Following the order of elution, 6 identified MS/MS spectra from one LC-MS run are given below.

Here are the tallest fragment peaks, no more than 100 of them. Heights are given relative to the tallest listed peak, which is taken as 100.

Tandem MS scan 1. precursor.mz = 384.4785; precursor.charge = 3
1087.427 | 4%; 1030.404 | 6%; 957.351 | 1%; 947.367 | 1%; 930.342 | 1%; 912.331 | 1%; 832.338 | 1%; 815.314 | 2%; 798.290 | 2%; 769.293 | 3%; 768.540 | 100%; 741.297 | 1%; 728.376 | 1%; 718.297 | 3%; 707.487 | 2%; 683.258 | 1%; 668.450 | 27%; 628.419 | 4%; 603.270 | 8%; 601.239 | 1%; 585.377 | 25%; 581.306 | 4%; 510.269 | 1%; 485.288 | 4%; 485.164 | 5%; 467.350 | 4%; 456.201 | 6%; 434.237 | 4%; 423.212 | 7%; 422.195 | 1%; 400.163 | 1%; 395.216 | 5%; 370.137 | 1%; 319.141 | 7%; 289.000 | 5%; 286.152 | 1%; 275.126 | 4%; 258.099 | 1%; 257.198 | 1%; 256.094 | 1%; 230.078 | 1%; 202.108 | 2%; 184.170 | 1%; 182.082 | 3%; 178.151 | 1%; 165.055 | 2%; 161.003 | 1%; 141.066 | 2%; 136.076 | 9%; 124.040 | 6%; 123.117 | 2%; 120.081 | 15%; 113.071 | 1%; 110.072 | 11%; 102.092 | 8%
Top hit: GM[Oxidation]DNDFHHY
Reliability: confident
Modifications: oxidation on M2 | Elemental formula: C49H62N14O17S | Calculated mass: 1150.4138 Da | Protein: Exosome complex exonuclease RRP44 (DIS3, Q9Y2L1)
Fragment annotation: 110.072 imm. H, 120.081 imm. F, 136.076 imm. Y, 141.066 b2-CH4SO, 182.082 y1, 256.094 b3-CH4SO, 319.141 y2, 370.137 b4-CH4SO, 400.163 internal DFH, 422.195 internal FHH, 456.201 y3, 485.164 b5-CH4SO, 603.270 y4, 718.297 y5, 769.293 b7-CH4SO, 815.314 y6-NH3, 832.338 y6, 930.342 y7-NH3, 947.367 y7, 1030.404 y8-CH4SO

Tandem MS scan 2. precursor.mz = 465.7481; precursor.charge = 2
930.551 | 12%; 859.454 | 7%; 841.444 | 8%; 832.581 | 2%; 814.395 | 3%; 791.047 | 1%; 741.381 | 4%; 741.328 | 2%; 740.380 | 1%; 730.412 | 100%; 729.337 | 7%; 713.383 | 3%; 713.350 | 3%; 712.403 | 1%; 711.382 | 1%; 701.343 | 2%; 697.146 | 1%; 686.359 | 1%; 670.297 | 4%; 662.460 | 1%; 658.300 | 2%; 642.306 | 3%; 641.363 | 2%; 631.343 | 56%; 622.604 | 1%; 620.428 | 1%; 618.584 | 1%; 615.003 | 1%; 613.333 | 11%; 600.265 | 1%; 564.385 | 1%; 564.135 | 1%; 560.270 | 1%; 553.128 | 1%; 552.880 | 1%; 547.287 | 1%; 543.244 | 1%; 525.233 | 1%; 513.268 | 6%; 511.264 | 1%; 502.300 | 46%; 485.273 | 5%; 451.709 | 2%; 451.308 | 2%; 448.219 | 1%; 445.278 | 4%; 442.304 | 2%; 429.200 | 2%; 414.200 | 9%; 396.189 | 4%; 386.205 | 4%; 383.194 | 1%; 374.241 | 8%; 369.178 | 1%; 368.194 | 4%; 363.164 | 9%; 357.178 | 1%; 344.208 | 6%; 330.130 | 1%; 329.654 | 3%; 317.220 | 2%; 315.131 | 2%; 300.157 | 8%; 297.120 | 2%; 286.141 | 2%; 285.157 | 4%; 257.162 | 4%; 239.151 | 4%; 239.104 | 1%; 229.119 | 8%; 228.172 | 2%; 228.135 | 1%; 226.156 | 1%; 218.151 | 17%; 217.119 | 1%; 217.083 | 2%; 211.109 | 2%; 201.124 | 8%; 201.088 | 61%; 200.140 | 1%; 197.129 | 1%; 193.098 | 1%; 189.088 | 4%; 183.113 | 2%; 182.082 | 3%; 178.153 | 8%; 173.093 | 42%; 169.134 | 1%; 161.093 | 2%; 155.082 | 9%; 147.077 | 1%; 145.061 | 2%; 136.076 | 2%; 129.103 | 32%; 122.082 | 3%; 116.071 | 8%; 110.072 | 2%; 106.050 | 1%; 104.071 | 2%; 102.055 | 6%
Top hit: AEVEGAGVKA
Reliability: confident
Modifications: none | Elemental formula: C39H67N11O15 | Calculated mass: 929.4818 Da | Protein: Arrestin domain-containing protein 1 (ARRDC1, Q8N5I2)
Fragment annotation: 102.055 imm. E, 173.093 a2, 200.140 y2-H2O, 201.088 b2, 201.124 y2-NH3, 211.109 internal EV-H2O, 218.151 y2, 228.135 internal AGV, 228.172 internal VK, 229.119 internal EV, 285.157 internal GAGV, 286.141 internal VEG, 300.157 b3, 315.131 internal EGAG, 317.220 y3, 357.178 internal VEGA, 374.241 y4, 429.200 b4, 445.278 y5, 485.273 y6-NH3, 502.300 y6, 613.333 y7-H2O, 631.343 y7, 712.403 y8-H2O, 713.350 b8, 713.383 y8-NH3, 730.412 y8, 841.444 b9, 859.454 y9

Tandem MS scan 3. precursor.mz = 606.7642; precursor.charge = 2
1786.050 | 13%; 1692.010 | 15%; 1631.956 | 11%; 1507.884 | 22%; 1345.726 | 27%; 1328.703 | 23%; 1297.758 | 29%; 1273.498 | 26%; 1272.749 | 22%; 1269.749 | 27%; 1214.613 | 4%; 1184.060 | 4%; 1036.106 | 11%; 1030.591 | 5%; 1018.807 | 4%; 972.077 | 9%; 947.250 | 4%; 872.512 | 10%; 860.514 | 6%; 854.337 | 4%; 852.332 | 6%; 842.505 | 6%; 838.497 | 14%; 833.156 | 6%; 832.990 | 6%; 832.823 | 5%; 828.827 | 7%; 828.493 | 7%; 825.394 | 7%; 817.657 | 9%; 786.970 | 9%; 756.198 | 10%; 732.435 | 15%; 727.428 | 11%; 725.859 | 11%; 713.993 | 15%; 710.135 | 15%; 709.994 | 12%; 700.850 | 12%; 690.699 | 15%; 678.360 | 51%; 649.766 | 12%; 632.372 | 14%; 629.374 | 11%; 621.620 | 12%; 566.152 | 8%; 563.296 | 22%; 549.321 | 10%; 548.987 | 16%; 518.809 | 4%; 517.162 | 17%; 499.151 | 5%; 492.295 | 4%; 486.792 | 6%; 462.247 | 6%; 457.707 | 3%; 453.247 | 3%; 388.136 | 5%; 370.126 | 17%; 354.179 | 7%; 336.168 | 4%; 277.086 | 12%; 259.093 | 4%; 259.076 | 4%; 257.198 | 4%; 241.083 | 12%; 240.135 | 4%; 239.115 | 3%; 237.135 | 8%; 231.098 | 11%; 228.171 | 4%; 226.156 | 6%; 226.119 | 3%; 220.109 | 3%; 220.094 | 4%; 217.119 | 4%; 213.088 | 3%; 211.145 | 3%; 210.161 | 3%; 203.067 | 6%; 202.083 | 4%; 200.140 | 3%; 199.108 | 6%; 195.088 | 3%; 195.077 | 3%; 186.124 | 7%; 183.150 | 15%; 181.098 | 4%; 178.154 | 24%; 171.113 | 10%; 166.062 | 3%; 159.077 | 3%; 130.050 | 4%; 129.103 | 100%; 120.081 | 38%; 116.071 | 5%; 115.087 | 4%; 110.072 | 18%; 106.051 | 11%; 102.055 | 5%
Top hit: EEEM[Oxidation]PQVHTP
Reliability: confident
Modifications: oxidation on M4 | Elemental formula: C50H77N13O20S | Calculated mass: 1211.5129 Da | Protein: DNA replication licensing factor MCM3 (MCM3, P25205)
Fragment annotation: 102.055 a1, 110.072 imm. H, 116.071 y1, 199.108 y2-H2O, 217.119 y2, 231.098 a2, 241.083 b2-H2O, 259.093 b2, 336.168 y3-H2O, 354.179 y3, 370.126 b3-H2O, 388.136 b3, 453.247 y4, 517.162 b4-H2O, 563.296 y5-H2O, 678.360 y6, 825.394 y7

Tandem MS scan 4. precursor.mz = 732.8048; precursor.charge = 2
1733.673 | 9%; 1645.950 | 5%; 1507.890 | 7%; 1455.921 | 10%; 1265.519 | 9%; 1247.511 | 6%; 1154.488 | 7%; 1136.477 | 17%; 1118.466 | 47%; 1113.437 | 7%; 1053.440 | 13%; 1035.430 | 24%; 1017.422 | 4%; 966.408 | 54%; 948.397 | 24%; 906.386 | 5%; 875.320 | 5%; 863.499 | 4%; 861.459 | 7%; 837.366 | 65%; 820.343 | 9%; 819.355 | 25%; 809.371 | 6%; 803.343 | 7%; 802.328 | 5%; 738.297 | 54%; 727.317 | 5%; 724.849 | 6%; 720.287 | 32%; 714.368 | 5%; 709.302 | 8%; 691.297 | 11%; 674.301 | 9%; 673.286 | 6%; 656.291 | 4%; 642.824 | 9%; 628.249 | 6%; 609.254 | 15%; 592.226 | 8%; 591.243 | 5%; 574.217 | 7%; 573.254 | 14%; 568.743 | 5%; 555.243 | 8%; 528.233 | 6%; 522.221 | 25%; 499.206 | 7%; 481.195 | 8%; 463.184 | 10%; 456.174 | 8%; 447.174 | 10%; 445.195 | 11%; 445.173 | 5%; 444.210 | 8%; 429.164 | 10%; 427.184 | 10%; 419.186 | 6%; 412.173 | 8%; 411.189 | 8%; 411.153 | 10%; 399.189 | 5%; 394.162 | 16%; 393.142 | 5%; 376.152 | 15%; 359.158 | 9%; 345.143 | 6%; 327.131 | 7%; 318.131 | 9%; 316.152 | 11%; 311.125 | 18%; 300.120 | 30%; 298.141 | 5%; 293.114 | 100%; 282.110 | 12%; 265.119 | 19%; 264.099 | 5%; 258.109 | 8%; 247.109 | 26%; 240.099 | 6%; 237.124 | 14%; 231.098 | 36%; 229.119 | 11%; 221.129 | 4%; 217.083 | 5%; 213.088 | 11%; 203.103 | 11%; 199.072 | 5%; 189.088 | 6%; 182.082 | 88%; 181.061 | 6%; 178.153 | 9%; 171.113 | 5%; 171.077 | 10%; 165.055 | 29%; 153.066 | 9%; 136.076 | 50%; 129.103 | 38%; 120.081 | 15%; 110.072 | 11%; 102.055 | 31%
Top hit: YTEQSEVESTEY
Reliability: confident
Modifications: none | Elemental formula: C62H89N13O28 | Calculated mass: 1463.5940 Da | Protein: Caprin-1 (CAPRIN1, Q14444)
Fragment annotation: 102.055 imm. E, 136.076 imm. Y, 171.077 internal ST-H2O, 182.082 y1, 189.088 internal ST, 199.072 internal SE-H2O, 203.103 internal TE-CO, 213.088 internal TE-H2O, 217.083 internal SE, 229.119 internal EV, 231.098 internal TE, 237.124 a2, 240.099 internal EQ-H2O, 247.109 b2-H2O, 258.109 internal EQ, 265.119 b2, 293.114 y2-H2O, 298.141 internal SEV-H2O, 300.120 internal EST-H2O, 311.125 y2, 316.152 internal SEV, 318.131 internal EST, 327.131 internal EQS-H2O, 345.143 internal EQS, 359.158 internal TEQ, 376.152 b3-H2O, 394.162 b3, 412.173 y3, 444.210 internal QSEV, 445.195 internal SEVE, 447.174 internal ESTE, 481.195 y4-H2O, 499.206 y4, 522.221 b4, 591.243 b5-H2O, 592.226 b5-NH3, 609.254 b5, 628.249 y5, 709.302 y6-H2O, 720.287 b6-H2O, 727.317 y6, 738.297 b6, 809.371 a7, 819.355 b7-H2O, 820.343 b7-NH3, 837.366 b7, 948.397 b8-H2O, 966.408 b8, 1035.430 b9-H2O, 1053.440 b9, 1136.477 b10-H2O, 1154.488 b10, 1265.519 b11-H2O

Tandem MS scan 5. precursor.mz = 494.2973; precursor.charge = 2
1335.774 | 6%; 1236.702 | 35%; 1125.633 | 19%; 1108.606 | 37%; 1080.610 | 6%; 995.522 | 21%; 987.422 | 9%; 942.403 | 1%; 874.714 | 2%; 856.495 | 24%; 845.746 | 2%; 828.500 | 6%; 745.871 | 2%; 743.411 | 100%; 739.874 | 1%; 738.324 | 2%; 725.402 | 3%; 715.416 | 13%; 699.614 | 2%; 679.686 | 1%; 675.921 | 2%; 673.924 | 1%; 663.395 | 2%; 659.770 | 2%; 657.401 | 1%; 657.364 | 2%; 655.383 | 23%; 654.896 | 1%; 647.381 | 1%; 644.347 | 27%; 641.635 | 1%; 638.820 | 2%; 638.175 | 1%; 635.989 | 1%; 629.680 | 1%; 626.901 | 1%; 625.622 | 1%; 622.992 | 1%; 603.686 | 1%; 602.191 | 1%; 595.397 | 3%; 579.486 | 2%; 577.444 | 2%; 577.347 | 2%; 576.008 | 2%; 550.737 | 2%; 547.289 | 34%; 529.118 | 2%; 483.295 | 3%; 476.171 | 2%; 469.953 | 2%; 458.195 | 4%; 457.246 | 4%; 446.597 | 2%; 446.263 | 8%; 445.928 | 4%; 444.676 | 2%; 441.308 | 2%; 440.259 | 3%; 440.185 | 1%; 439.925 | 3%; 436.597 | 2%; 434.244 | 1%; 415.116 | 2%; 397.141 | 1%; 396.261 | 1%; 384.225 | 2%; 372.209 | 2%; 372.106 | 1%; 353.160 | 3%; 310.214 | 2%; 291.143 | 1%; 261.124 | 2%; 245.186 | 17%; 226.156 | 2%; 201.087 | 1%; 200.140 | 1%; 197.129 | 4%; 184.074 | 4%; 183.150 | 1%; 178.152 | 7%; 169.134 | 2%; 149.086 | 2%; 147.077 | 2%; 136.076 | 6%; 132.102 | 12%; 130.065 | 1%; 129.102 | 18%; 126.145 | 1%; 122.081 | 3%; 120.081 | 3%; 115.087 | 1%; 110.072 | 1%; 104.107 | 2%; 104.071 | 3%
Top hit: KASPYPVIL
Reliability: confident
Modifications: none | Elemental formula: C48H78N10O12 | Calculated mass: 986.5801 Da | Protein: 1-phosphatidylinositol 4,5-bisphosphate phosphodiesterase delta-1 (PLCD1, P51178)
Fragment annotation: 132.102 y1, 136.076 imm. Y, 169.134 internal PV-CO, 197.129 internal PV, 200.140 b2, 245.186 y2, 261.124 internal PY, 310.214 internal PVI, 372.209 b7++, 384.225 b4, 441.308 y4, 457.246 internal PYPV, 547.289 b5, 644.347 b6, 715.416 a7, 725.402 b7-H2O, 743.411 b7, 828.500 a8, 856.495 b8

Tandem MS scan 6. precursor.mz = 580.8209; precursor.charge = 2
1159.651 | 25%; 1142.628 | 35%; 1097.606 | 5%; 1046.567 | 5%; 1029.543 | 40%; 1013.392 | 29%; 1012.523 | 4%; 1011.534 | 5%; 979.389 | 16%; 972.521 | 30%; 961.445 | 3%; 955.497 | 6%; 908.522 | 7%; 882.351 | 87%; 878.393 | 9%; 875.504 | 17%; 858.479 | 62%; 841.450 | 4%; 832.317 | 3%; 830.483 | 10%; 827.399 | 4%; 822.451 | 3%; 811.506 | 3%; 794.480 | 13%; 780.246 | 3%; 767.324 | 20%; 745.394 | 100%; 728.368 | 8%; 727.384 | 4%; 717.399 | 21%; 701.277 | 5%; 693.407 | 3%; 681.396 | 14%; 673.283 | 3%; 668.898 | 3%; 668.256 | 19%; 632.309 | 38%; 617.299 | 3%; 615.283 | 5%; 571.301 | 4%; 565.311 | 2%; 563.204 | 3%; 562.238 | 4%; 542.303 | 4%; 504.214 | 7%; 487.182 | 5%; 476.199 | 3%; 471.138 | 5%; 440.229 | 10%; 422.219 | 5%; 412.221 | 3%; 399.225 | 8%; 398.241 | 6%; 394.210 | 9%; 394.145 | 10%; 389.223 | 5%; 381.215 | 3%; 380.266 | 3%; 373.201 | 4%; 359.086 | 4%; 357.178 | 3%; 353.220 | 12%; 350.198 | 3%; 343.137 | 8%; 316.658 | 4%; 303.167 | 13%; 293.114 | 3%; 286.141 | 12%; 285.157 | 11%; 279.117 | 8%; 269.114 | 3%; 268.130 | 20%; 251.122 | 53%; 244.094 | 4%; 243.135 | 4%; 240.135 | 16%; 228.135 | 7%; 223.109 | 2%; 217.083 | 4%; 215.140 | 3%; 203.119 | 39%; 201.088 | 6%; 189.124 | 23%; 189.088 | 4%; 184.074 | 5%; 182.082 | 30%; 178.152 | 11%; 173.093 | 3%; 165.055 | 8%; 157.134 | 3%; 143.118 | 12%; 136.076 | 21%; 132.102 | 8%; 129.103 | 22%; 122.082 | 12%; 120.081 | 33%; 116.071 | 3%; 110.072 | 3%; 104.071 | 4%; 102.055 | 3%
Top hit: KLM[Oxidation]NEILNGI
Reliability: confident
Modifications: oxidation on M3 | Elemental formula: C50H89N13O16S | Calculated mass: 1159.6271 Da | Protein: Multidrug resistance-associated protein 1 (ABCC1, P33527)
Fragment annotation: 102.055 imm. E, 132.102 y1, 189.124 y2, 285.157 y3-H2O, 286.141 y3-NH3, 303.167 y3, 316.658 b5++, 357.178 internal NEI, 373.201 b6++, 389.223 b3, 398.241 y4-H2O, 399.225 y4-NH3, 504.214 internal LM[Oxidation]NE, 615.283 b5-NH3, 632.309 b5, 681.396 b6-CH4SO, 717.399 a6, 727.384 b6-H2O, 728.368 b6-NH3, 745.394 b6, 794.480 b7-CH4SO, 830.483 a7, 841.450 b7-NH3, 858.479 b7, 908.522 b8-CH4SO, 955.497 b8-NH3, 972.521 b8, 1011.534 b9-H2O, 1012.523 b9-NH3, 1029.543 b9

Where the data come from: Origin (species): Homo sapiens. Immunopeptidomics of HLA class I peptides from HCT116 colon cancer cells treated with the PRMT5 inhibitor T1-44 or DMSO vehicle. The aim is to find retained-intron-derived peptides presented on MHC class I after PRMT5 inhibition. Recorded for this sample: strain: HCT116; material: colon cancer cells. Protease: none. Data were collected on Orbitrap Fusion Lumos.